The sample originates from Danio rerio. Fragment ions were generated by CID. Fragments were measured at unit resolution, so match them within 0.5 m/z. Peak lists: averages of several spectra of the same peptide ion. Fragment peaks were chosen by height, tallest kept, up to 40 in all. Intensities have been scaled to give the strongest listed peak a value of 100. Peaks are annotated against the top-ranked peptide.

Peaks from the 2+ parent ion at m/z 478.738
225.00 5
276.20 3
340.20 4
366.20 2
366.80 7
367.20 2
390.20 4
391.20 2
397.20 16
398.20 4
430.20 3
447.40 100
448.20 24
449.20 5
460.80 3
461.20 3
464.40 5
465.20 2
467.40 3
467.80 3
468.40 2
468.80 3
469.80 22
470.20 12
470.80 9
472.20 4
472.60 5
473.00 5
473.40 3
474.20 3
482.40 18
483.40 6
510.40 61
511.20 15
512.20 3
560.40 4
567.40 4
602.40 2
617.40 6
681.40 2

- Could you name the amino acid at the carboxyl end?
  That is lysine (K).

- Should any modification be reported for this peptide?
  Yes. Modification list: cyclisation to pyroglutamate on Q1.

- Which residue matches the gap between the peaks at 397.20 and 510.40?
  The difference is 113.20, which corresponds to leucine or isoleucine (L/I), residue mass 113.08.

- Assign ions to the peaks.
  {"276.20": "y2", "390.20": "y3", "447.40": "y4", "560.40": "y5", "617.40": "y6", "340.20": "b3", "397.20": "b4", "510.40": "b5", "567.40": "b6", "681.40": "b7", "482.40": "a5", "469.80": "parent-H2O++", "398.20": "b4 isotope", "448.20": "y4 isotope", "511.20": "b5 isotope"}

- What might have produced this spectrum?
  Q(pyro)LDGLGNEK
Posterior probability: 99%

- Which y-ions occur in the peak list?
  y2, y3, y4, y5 and y6.

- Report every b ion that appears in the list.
  b3, b4, b5, b6 and b7.

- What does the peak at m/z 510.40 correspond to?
  What appears at m/z 510.40 is b5, namely the first 5 residues (QLDGL), charge 1+.

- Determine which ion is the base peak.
  Peak at m/z 447.40, assigned y4: the last 4 residues (GNEK), charge 1+.